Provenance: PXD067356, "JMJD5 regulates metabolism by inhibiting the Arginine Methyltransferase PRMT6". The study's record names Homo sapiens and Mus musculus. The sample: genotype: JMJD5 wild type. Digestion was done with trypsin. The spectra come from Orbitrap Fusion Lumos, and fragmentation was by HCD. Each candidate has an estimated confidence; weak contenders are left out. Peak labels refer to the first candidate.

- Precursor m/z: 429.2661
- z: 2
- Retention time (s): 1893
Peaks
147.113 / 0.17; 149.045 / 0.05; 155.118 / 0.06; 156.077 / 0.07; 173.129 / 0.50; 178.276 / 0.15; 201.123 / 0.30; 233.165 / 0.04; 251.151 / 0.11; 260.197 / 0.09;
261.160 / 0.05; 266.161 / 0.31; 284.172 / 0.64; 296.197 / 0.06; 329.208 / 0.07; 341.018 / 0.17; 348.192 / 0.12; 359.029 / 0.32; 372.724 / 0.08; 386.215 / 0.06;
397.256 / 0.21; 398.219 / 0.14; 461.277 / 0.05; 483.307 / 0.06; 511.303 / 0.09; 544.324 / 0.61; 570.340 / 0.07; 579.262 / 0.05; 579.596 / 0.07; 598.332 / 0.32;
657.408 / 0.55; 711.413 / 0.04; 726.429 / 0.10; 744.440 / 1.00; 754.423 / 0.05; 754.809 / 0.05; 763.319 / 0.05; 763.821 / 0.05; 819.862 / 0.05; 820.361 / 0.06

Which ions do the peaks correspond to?
m/z 147.113: y1 +K
m/z 284.172: y2 +H
m/z 397.256: y3 +I
m/z 544.324: y4 +F
m/z 657.408: y5 +I
m/z 329.208: y5^2+
m/z 744.440: y6 +S
m/z 372.724: y6^2+
m/z 201.123: b2 +LS
m/z 461.277: b4 +IF
m/z 711.413: b6 +IH
m/z 266.161: y2-H2O
m/z 726.429: y6-H2O
m/z 296.197: b3-H2O
m/z 173.129: a2
m/z 233.165: internal-IF-CO
m/z 251.151: internal-IH
m/z 261.160: internal-IF
m/z 348.192: internal-SIF
m/z 398.219: internal-FIH
m/z 511.303: internal-IFIH

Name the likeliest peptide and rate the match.
LSIFIHK
Chance of being right: 90%

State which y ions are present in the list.
y1, y2, y3, y4, y5 and y6.

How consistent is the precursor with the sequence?
Referenced to the computed m/z of 429.2658, the error is +0.7 ppm.

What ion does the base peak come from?
You are looking at y6 at m/z 744.440, which corresponds to the last 6 residues (SIFIHK), charge 1+.

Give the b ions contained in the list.
b2, b4 and b6.